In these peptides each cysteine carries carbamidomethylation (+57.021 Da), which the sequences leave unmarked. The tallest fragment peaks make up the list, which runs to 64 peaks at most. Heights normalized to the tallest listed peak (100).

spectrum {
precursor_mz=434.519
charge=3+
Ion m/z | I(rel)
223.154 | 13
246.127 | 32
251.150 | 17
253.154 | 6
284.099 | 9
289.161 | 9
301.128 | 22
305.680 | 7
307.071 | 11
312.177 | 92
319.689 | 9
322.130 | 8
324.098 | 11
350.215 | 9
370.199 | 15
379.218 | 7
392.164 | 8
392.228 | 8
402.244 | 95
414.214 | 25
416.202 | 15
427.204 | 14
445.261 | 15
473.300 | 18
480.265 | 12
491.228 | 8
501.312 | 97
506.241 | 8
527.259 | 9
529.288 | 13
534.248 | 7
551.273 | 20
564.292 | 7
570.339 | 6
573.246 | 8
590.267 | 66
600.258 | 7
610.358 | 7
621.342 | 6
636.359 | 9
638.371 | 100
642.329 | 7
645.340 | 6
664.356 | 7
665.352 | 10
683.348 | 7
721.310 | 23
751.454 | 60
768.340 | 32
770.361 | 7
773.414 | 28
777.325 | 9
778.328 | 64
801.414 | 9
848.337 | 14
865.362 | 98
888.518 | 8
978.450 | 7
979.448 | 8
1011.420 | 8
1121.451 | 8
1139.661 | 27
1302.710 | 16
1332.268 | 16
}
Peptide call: YCLSGMYDHR
Confidence: 0.99
Mods: only the fixed ones
Molecular formula: C55H80N16O17S2
Matched intensity: 31%
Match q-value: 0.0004
Source protein: Heterogeneous nuclear ribonucleoprotein F (Hnrnpf, Q9Z2X1)
Position in protein: 266-275
Species: Mus musculus
Measured neutral mass: 1300.535 Da
Specificity: one end was not made by the enzyme
Order not shown by the fragments: Y1-C2, H9-R10
Ion assignments: 312.177 [y2+], 324.098 [b2+], 427.204 [y3+], 573.246 [y4-NH3+], 590.267 [y4+], 721.310 [y5+], 778.328 [y6+], 848.337 [y7-NH3+], 865.362 [y7+], 978.450 [y8+], 979.448 [y8+ isotope], 1121.451 [y9-NH3+]

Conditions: Sample: Mus musculus. Recorded for this sample: treatment: proximity-dependent biotinylation of Lima1 interactors; extract: anti-biotin antibody enrichment of biotinylated peptides. The protease here was trypsin. Instrument: timsTOF Pro. Note that fragments of known charge are reported as if singly charged.